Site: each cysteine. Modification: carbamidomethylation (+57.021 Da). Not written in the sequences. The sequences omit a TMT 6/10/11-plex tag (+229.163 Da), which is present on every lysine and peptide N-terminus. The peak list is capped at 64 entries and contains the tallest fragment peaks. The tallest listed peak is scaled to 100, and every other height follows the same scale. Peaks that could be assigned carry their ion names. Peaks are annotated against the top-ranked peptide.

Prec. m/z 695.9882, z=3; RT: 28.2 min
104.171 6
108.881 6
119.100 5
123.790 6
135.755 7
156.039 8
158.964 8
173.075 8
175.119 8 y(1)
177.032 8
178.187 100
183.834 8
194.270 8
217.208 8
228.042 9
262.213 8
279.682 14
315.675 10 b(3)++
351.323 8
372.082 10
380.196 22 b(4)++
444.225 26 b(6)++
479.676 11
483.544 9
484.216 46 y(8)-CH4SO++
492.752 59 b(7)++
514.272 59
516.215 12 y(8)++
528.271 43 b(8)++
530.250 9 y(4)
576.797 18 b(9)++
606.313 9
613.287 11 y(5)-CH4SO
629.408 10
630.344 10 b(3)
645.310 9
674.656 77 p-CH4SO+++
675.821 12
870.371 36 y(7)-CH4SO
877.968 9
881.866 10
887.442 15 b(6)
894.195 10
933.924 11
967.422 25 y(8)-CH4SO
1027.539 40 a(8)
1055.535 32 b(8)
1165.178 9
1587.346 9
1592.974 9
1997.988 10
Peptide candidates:
1. ERDEAGPAPPCM[Oxidation]MHSR	85%
2. ERDEAGPAPPCMM[Oxidation]HSR	10%
Positional isomers that this scan does not fully resolve.
Share of listed intensity explained: 54%
Bond coverage: 8 of 15
Species: Homo sapiens

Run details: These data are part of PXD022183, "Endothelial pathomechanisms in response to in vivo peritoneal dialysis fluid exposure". organism=Homo sapiens. Proteolysis: trypsin. Spectra from Q Exactive, fragmentation method HCD.